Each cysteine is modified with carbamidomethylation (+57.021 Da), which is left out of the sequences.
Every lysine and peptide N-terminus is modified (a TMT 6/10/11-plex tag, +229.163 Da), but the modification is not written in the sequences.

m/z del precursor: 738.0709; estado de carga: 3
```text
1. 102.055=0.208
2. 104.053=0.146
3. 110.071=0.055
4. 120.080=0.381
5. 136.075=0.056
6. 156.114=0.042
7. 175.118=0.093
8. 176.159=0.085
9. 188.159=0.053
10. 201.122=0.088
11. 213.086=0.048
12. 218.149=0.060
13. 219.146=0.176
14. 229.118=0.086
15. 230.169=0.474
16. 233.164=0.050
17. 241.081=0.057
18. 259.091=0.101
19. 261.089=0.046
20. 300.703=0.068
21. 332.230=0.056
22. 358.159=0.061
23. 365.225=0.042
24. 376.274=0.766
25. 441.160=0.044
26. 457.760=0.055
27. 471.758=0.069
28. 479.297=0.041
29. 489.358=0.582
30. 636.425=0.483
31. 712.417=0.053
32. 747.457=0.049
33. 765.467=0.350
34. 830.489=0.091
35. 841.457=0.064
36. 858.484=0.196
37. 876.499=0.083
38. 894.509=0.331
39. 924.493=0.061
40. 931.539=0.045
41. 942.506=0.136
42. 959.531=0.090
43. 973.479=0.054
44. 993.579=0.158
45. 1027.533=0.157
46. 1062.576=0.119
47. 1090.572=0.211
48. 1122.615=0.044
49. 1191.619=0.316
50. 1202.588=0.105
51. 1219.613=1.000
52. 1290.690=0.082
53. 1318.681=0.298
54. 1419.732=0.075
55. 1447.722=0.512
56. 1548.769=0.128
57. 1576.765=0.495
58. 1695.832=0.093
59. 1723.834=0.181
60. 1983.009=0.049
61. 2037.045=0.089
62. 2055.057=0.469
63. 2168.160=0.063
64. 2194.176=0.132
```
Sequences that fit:
1. TLREETMEVEEFLK [0.99]
Modified residues: only the fixed ones
Formula: C92[13C]8H164N20[15N]2O31S
Calculated mass: 2211.1863 Da
Cleavages seen: 11 of 13
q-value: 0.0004
From protein: non-specific protein-tyrosine kinase (NEMVEDRAFT_v1g87358, A7RN18)
Location: 44-57
Organism: Nematostella vectensis
Measured neutral mass: 2211.191 Da
Fragment ions:
```text
1. 102.055=0.208 <imm. E>
2. 104.053=0.146 <imm. M>
3. 110.071=0.055 <?>
4. 120.080=0.381 <imm. F>
5. 136.075=0.056 <?>
6. 156.114=0.042 <?>
7. 175.118=0.093 <?>
8. 176.159=0.085 <?>
9. 188.159=0.053 <?>
10. 201.122=0.088 <int. EV-CO>
11. 213.086=0.048 <?>
12. 218.149=0.060 <?>
13. 219.146=0.176 <?>
14. 229.118=0.086 <int. EV>
15. 230.169=0.474 <whole tag>
16. 233.164=0.050 <?>
17. 241.081=0.057 <int. EE-H2O>
18. 259.091=0.101 <int. EE>
19. 261.089=0.046 <int. ME>
20. 300.703=0.068 <b3++>
21. 332.230=0.056 <?>
22. 358.159=0.061 <int. EVE>
23. 365.225=0.042 <b4++>
24. 376.274=0.766 <y1>
25. 441.160=0.044 <?>
26. 457.760=0.055 <?>
27. 471.758=0.069 <b6-NH3++>
28. 479.297=0.041 <?>
29. 489.358=0.582 <y2>
30. 636.425=0.483 <y3>
31. 712.417=0.053 <b4-NH3>
32. 747.457=0.049 <y4-H2O>
33. 765.467=0.350 <y4>
34. 830.489=0.091 <a5>
35. 841.457=0.064 <b5-NH3>
36. 858.484=0.196 <b5>
37. 876.499=0.083 <y5-H2O>
38. 894.509=0.331 <y5>
39. 924.493=0.061 <?>
40. 931.539=0.045 <a6>
41. 942.506=0.136 <b6-NH3>
42. 959.531=0.090 <b6>
43. 973.479=0.054 <?>
44. 993.579=0.158 <y6>
45. 1027.533=0.157 <?>
46. 1062.576=0.119 <a7>
47. 1090.572=0.211 <b7>
48. 1122.615=0.044 <y7>
49. 1191.619=0.316 <a8>
50. 1202.588=0.105 <b8-NH3>
51. 1219.613=1.000 <b8>
52. 1290.690=0.082 <a9>
53. 1318.681=0.298 <b9>
54. 1419.732=0.075 <a10>
55. 1447.722=0.512 <b10>
56. 1548.769=0.128 <a11>
57. 1576.765=0.495 <b11>
58. 1695.832=0.093 <a12>
59. 1723.834=0.181 <b12>
60. 1983.009=0.049 <?>
61. 2037.045=0.089 <?>
62. 2055.057=0.469 <?>
63. 2168.160=0.063 <?>
64. 2194.176=0.132 <?>
```

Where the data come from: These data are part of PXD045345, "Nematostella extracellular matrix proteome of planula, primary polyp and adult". Origin (species): Nematostella vectensis. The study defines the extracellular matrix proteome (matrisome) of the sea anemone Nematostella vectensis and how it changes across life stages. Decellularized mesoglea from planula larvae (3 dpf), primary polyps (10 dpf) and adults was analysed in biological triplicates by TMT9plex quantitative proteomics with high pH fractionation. Recorded for this sample: material: decellularized mesoglea (extracellular matrix). Digestion of the proteins employed trypsin. What were the spectra measured on? Q Exactive.